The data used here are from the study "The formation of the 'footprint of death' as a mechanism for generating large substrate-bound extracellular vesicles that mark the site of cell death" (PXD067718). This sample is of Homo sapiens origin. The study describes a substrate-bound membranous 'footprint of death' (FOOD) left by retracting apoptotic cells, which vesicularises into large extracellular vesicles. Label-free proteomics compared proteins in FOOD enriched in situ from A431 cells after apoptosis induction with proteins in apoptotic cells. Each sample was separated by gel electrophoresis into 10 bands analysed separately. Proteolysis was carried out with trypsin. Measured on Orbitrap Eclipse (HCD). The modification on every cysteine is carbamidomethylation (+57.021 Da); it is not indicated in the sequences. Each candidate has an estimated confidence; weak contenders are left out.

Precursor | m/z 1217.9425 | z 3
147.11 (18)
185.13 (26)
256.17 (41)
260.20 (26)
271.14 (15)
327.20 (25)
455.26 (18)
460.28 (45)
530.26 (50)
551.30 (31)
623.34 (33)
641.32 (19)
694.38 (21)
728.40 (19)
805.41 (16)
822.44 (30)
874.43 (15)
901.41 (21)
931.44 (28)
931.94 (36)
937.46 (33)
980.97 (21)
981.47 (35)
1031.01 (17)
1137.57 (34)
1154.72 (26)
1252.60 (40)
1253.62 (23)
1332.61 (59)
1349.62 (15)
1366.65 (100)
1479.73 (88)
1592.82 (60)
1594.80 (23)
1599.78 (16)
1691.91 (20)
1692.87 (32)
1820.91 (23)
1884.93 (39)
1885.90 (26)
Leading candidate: LAAAQADMESSKEPGLFDVVIINDSLDQAYAELK
ID confidence: 99%
Molecular formula: C160H255N39O56S | Mass error: +0.9 ppm | Matched intensity: 75% | Cleavages seen: 22 of 33 | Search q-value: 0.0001 | Protein: Guanylate kinase (GUK1, Q16774) | Protein positions: 149-182 | Observed mass: 3650.806 Da
Peak assignments:
y1: 147.11
b2: 185.13
b3: 256.17
y2: 260.20
internal AAQ: 271.14
b4: 327.20
b5: 455.26
y4: 460.28
internal PGLFD: 530.26
y5: 623.34
b7: 641.32
y6: 694.38
y7-NH3: 805.41
y7: 822.44
b9: 901.41
b18++: 931.44
y8: 937.46
b19++: 980.97
b19++ 13C: 981.47
y10: 1137.57
y11: 1252.60
b13: 1332.61
y12-NH3: 1349.62
y12: 1366.65
y13: 1479.73
y14: 1592.82
b16: 1599.78
y15: 1691.91